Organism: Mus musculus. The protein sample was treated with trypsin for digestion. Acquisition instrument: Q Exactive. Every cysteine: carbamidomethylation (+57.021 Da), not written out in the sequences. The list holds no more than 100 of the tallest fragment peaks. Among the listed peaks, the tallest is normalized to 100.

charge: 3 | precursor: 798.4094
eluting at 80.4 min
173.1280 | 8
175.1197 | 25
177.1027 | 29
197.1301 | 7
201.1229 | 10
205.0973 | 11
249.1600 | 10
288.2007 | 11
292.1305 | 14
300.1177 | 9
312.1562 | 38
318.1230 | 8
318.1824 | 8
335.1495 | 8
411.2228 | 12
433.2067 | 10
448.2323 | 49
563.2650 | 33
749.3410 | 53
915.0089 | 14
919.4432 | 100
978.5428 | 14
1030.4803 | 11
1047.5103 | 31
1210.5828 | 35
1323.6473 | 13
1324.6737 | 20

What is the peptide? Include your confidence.
GFLDQPVDVVLYQGLWDICR
Confidence: high
Other contenders: none in contention

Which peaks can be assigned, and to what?
919.4432  y7+
749.3410  y5+
448.2323  y3+
312.1562  internal-PVD
1210.5828  y9+
563.2650  y4+
1047.5103  y8+
177.1027  a2+
175.1197  y1+
292.1305  internal-YQ
1323.6473  y10+
411.2228  internal-PVDV
205.0973  b2+
1030.4803  y8-NH3+
433.2067  b4+
318.1824  b3+
318.1230  y2-NH3+
335.1495  y2+
197.1301  internal-PV

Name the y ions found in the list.
y1, y2, y3, y4, y5, y7, y8, y9 and y10.

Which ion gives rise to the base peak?
The signal at m/z 919.4432 is annotated y7+: the last 7 residues (GLWDICR), charge 1+.

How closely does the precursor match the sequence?
theoretical_mz=798.4035; error=+7.4 ppm.